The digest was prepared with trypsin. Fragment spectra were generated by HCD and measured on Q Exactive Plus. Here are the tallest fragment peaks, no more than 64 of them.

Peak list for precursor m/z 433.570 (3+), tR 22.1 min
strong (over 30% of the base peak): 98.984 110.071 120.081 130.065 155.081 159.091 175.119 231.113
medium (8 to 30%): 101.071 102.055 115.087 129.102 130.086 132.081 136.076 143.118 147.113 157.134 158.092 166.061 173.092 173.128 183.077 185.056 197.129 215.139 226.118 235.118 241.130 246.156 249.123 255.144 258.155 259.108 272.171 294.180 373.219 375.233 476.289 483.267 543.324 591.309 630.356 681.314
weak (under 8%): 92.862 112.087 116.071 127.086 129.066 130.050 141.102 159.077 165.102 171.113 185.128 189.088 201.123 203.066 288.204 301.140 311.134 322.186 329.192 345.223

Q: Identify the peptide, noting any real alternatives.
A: TRPQWSGITPR (99%)

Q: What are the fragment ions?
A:
101.071,imm(Q)
112.087,imm(R-NH3)
158.092,y1-NH3+
159.091,imm(W)
175.119,y1+
241.130,b2-NH3+
255.144,y2-NH3+
258.155,b2+
272.171,y2+
373.219,y3+
483.267,b4+
543.324,y5+
630.356,y6+

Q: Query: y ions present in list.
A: y1, y2, y3, y5 and y6.

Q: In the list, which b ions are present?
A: b2 and b4.

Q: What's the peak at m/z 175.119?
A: Peak at m/z 175.119, assigned y1+: the last residue (R), charge 1+.